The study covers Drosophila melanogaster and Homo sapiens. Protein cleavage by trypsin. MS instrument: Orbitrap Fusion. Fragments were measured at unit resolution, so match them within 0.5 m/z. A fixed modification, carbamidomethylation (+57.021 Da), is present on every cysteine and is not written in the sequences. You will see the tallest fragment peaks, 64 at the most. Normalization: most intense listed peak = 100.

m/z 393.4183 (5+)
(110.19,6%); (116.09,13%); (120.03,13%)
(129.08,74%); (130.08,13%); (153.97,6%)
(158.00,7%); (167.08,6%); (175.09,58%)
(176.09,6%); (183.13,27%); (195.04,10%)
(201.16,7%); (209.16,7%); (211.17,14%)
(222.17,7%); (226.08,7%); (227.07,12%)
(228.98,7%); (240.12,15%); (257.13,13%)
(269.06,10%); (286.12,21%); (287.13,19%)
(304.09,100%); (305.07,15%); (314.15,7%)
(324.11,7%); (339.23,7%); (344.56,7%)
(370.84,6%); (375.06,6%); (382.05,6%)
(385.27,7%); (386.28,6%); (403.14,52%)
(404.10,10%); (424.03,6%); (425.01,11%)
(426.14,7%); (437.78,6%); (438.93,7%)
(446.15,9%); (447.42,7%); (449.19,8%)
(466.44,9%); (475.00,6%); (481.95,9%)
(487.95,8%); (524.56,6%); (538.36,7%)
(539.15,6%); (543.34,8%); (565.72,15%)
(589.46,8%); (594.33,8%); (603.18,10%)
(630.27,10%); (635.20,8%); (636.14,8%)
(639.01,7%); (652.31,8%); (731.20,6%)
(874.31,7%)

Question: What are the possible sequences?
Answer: KKPITHADKPSEEVVER [99%]

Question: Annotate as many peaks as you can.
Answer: 175.09 is y(1) +R, 304.09 is y(2) +E, 403.14 is y(3) +V, 594.33 is y(10)^2, 630.27 is y(11)^2 +A, 257.13 is b(2) +KK, 129.08 is b(2)^2, 446.15 is b(8)^2, 487.95 is b(13)^3, 158.00 is y(1)-NH3, 286.12 is y(2)-H2O, 240.12 is b(2)-NH3, 449.19 is b(4)-H2O, 110.19 is immonium H, 404.10 is y(3)+i

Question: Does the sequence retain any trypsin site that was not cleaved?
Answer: Missed sites: 1, after K1.